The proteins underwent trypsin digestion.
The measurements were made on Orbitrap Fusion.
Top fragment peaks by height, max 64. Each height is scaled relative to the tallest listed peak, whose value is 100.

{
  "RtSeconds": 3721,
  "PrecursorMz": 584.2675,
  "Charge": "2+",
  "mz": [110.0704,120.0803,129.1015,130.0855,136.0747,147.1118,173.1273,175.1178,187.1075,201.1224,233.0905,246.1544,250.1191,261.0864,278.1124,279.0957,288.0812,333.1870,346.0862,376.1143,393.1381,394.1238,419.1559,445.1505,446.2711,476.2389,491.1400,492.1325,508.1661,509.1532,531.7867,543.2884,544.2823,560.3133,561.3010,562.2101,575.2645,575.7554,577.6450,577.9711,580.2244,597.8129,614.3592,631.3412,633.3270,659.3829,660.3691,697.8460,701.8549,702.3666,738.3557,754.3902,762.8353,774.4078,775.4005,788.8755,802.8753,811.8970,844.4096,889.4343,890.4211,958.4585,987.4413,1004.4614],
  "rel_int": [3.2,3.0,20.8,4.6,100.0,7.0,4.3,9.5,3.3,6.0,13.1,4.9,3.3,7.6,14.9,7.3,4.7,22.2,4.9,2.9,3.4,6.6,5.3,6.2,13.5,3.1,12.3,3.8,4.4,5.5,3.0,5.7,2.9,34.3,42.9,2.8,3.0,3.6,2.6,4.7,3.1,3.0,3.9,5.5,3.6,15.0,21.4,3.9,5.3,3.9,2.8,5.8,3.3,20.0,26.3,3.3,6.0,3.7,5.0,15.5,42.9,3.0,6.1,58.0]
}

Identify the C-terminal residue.
Arginine [R].

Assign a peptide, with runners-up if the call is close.
YNDDVS(+27.99)LSAR 0.90

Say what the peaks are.
175.12 → y1+
246.15 → y2+
333.19 → y3+
446.27 → y4+
561.30 → y5+
660.37 → y6+
775.40 → y7+
890.42 → y8+
1004.46 → y9+
278.11 → b2+
393.14 → b3+
508.17 → b4+
543.29 → y5-H2O+
987.44 → y9-NH3+
261.09 → b2-NH3+
376.11 → b3-NH3+
491.14 → b4-NH3+
250.12 → a2+
575.26 → p-H2O++
575.76 → p-NH3++
173.13 → int. LS-CO
201.12 → int. LS
136.07 → imm(Y)